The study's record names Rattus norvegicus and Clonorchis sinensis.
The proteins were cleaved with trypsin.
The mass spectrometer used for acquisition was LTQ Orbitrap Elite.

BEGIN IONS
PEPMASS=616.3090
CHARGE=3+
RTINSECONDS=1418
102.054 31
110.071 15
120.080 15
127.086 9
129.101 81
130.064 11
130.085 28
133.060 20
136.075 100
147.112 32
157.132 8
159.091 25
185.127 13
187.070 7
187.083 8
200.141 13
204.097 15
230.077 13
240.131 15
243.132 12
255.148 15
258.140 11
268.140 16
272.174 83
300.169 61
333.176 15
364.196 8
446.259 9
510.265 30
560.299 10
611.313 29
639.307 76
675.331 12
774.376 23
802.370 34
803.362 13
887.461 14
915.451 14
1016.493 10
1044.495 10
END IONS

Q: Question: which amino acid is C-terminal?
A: That is lysine (K).

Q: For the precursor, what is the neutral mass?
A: Result 1845.905 Da; calc: (m/z − 1.00728) × 3.

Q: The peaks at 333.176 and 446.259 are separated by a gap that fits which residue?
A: Gap of 113.083 observed, consistent with residue mass 113.084 for leucine or isoleucine (L/I).

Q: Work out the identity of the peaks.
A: 136.075 = Y immonium; 129.101 = y1-H2O; 639.307 = b5; 802.370 = b6; 147.112 = y1; 102.054 = E immonium; 510.265 = b4; 611.313 = a5; 130.085 = y1-NH3; 774.376 = a6; 268.140 = b2; 333.176 = y3; 887.461 = a7; 915.451 = b7; 230.077 = internal DN; 675.331 = y6; 243.132 = internal IE; 560.299 = y5; 1044.495 = b8; 446.259 = y4; 364.196 = b3-NH3; 187.070 = internal GE

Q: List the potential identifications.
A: {"[-17.0265]-QRIEEYLEKDNLGEK": "99%"}